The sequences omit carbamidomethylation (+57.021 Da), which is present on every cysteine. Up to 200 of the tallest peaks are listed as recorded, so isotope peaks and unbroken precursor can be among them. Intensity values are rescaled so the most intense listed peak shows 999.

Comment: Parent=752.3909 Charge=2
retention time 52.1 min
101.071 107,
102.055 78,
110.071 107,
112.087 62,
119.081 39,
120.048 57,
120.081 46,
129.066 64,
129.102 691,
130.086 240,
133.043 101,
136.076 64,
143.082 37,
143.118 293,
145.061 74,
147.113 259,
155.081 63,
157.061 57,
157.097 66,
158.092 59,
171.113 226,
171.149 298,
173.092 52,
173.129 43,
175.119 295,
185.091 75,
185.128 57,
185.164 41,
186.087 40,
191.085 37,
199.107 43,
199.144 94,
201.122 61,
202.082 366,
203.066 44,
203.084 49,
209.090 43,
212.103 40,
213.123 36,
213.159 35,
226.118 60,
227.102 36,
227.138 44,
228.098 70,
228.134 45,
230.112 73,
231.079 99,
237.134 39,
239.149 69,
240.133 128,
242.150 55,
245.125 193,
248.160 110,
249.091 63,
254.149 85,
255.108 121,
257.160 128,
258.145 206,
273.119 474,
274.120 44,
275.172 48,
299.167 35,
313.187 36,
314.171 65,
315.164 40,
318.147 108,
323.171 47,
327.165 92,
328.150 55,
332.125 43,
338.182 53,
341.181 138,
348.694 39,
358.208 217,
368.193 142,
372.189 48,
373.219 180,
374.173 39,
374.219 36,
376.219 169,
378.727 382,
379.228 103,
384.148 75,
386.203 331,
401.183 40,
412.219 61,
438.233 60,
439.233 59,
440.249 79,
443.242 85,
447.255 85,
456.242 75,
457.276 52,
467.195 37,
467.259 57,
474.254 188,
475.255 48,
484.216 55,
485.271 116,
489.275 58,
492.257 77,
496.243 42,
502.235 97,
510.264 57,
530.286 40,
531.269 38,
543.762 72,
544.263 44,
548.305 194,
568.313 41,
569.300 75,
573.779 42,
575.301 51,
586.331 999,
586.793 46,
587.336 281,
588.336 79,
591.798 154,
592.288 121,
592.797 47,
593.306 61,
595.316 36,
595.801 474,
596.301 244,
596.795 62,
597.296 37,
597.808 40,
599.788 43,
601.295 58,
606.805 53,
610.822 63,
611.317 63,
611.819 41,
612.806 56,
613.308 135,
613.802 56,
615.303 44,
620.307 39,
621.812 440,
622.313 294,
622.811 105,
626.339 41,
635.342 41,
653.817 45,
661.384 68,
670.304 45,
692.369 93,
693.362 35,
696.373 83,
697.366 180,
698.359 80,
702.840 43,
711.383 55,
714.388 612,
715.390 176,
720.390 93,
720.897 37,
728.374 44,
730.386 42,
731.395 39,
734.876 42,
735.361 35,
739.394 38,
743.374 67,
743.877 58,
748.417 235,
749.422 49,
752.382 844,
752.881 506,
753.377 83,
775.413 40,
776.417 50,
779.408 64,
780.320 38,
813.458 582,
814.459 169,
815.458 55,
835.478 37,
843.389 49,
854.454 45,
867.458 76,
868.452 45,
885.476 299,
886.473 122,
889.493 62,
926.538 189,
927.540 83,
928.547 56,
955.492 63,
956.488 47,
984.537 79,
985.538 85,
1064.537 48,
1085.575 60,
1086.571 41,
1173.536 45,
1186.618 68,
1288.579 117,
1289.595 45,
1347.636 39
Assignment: GLM[Oxidation]TTVHSITATQK
How sure: fairly high
Close rivals: none close
Molecular formula: C63H110N18O22S
Theoretical neutral mass: 1502.7763 Da
Precursor mass error: -6.0 ppm
Explained intensity: 23%
Backbone bonds with an ion: 12 of 13
Peptide ends: one end was not made by the enzyme
Peak identities: y1-H2O at 129.10; y8 at 885.48; a2 at 143.12; y1 at 147.11; y1-NH3 at 130.09; y7 at 748.42; b2 at 171.11; y3-H2O at 358.21; y2-NH3 at 258.15; y5 at 548.31; y3 at 376.22; y2-H2O at 257.16; y8 M+1 at 886.47; b3 at 318.15; immonium H at 110.07; immonium Q at 101.07; b5-H2O at 502.24; p-CH4SO++ at 720.39; b7-CH4SO at 692.37; y8++ at 443.24; b3-CH4SO at 254.15; y4 at 447.26; y9 M+1 at 985.54; y9 at 984.54; y8-H2O at 867.46; b5-CH4SO at 456.24; y6 at 661.38; b8-CH4SO at 779.41; y10 at 1085.58; b6-H2O at 601.30; int TVH at 338.18; y7 M+1 at 749.42; b8 at 843.39; y2 at 275.17; b12++ at 615.30; y10 M+1 at 1086.57; b4-H2O at 401.18; y5-H2O at 530.29; y5-NH3 at 531.27; p-CH4SO++ M+1 at 720.90

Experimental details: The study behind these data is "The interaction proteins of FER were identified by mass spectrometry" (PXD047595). The sample originates from Arabidopsis thaliana. Enzymatic digestion was performed using trypsin. Fragment spectra were generated by HCD and measured on Q Exactive Plus.